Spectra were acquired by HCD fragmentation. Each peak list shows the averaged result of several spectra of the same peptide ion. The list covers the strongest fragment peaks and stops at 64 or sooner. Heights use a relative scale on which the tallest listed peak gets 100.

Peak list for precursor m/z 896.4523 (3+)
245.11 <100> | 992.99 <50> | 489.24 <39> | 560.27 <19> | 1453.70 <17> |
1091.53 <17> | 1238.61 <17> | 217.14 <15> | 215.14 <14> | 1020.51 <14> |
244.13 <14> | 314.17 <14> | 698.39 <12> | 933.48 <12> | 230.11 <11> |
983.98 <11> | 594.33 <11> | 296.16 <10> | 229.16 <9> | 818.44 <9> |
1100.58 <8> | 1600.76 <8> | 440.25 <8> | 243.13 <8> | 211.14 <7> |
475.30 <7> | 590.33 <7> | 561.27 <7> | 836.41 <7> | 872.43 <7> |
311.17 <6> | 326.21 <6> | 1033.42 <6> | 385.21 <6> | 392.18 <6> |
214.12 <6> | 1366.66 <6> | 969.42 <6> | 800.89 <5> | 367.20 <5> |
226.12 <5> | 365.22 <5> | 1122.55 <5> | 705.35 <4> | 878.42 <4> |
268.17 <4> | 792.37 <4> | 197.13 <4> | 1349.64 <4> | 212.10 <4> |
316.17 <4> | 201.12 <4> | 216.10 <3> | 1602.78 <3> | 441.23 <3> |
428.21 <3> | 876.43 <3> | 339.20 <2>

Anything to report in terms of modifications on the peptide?
No, none to report.

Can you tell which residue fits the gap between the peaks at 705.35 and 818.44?
Gap of 113.09 observed, consistent with residue mass 113.08 for leucine or isoleucine (L/I).

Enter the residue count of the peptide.
The peptide has 24 residues.

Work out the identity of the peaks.
475.30: y(4), 590.33: y(5), 705.35: y(6), 818.44: y(7), 1020.51: y(9), 1091.53: y(10), 1238.61: y(11), 1366.66: y(12), 1453.70: y(13), 1600.76: y(14), 800.89: y(14) 2+, 836.41: y(15) 2+, 992.99: y(18) 2+, 1349.64: y(12)-NH3, 792.37: y(14)-NH3 2+, 983.98: y(18)-H2O 2+, 367.20: b(4)-NH3, 296.16: int(ELA-H2O), 314.17: int(ELA), 385.21: int(ELAA)

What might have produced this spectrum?
ALAQYRELAAFSQFASDLDDATRK, very high

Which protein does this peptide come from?
ATP synthase subunit alpha (atpA, P0ABB0), residues 396 to 419.